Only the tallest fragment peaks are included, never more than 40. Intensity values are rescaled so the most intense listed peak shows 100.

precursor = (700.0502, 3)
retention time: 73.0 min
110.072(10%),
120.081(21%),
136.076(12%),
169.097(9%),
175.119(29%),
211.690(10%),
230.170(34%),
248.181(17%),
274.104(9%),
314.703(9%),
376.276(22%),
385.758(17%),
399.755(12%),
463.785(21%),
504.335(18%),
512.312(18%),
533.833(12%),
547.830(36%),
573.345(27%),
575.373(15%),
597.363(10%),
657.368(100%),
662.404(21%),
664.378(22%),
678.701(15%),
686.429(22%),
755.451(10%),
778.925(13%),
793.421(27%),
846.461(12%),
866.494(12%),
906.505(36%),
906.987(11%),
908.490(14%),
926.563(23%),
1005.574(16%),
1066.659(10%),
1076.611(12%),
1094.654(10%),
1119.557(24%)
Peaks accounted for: 376.276: y1+, 504.335: y2+, 575.373: y3+, 662.404: y4+, 866.494: y6+, 573.345: b3+, 686.429: b4+, 846.461: b5+, 1119.557: b8+, 274.104: internal-TGD, 120.081: imm(F), 230.170: intact tag
Assignment: [+229.1629]-TIELC[+57.0215]TGDLGFSAQK[+229.1629]
How sure: 0.99
Mods: a TMT 6/10/11-plex tag on the N-terminus, carbamidomethylation on C5 and a TMT 6/10/11-plex tag on K15; Formula: C86[13C]8H154N20[15N]2O29S; Mass error: +5.0 ppm; Explained intensity: 30%; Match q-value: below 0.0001; Precursor neutral mass: 2097.129 Da
Probably co-isolated: [+229.1629]-RIEAVAGPAVLEYLNVR, 3+, precursor 700.41. Ions: 175.119: y1+, 664.378: y5+, 793.421: y6+, 906.505: y7+, 926.563: b7+, 1005.574: y8+, 1076.611: y9+, 1094.654: b9+

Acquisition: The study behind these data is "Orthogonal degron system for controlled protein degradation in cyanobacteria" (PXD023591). Sample species: Synechococcus elongatus PCC 7942 = FACHB-805. Conditions of this sample: strain: PCC 7942; method: TMT labelling, nanoLC-MS/MS Q Exactive HF-X, HCD DDA; mixed conditions: uninduced, 2 h induced, 4 h induced degron system (3 replicates each). The digesting enzyme was trypsin.